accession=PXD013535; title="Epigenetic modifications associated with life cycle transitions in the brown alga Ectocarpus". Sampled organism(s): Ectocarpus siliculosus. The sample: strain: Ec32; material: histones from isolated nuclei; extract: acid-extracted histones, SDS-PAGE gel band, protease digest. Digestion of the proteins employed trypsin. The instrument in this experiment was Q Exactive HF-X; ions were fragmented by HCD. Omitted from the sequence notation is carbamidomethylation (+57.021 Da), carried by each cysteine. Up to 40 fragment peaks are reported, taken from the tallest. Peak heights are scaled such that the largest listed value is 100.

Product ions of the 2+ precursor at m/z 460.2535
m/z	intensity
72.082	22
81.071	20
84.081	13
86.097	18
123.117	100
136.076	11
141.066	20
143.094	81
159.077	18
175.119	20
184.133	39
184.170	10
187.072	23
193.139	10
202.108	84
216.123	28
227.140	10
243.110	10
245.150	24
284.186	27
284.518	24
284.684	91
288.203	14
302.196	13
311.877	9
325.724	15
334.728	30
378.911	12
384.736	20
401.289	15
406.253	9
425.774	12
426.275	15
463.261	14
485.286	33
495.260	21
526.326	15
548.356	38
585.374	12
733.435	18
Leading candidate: ADGQFILR
Confidence: 99%
Monoisotopic mass: 918.4923 Da | Precursor mass error: +0.1 ppm | Intensity explained: 16% | Taxon: Ectocarpus siliculosus | Neutral mass: 918.492 Da
Labelled peaks:
86.097 → imm. L/I
159.077 → a2+
175.119 → y1+
187.072 → b2+
288.203 → y2+
401.289 → y3+
548.356 → y4+
733.435 → y6+